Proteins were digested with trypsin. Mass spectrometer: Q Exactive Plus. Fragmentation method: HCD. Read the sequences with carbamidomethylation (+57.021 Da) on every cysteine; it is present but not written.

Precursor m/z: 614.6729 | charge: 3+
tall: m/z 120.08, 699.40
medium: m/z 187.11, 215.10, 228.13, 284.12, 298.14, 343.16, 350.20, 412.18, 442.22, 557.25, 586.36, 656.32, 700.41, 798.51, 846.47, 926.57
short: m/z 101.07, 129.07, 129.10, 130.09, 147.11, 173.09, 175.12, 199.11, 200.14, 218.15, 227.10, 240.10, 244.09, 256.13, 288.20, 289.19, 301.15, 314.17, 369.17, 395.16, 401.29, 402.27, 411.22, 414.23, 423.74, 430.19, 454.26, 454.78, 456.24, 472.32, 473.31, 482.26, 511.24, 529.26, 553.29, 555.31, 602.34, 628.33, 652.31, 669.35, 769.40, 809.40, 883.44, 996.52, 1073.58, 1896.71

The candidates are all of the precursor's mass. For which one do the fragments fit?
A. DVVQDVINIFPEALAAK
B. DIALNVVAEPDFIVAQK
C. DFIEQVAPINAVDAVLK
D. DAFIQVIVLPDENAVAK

Best fit: A
Matches (b and y ions) = 19 for A, 1 for B, 1 for C and 2 for D.

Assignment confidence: 99%
Assignments:
101.07	immonium Q
120.08	immonium F
129.10	y1-H2O
130.09	y1-NH3
147.11	y1
187.11	a2
199.11	int PE-CO
200.14	y2-H2O
215.10	b2
218.15	y2
227.10	int PE
228.13	int VQ
244.09	int QD
289.19	y3
298.14	int PEA
314.17	b3
343.16	int VQD
350.20	y7++
402.27	y4
411.22	int PEAL
414.23	a4
423.74	y8++
442.22	b4
456.24	int QDVI
473.31	y5
482.26	int PEALA
553.29	int PEALAA
557.25	b5
602.34	y6
628.33	a6
656.32	b6
699.40	y7
769.40	b7
846.47	y8
883.44	b8
996.52	b9
1073.58	y10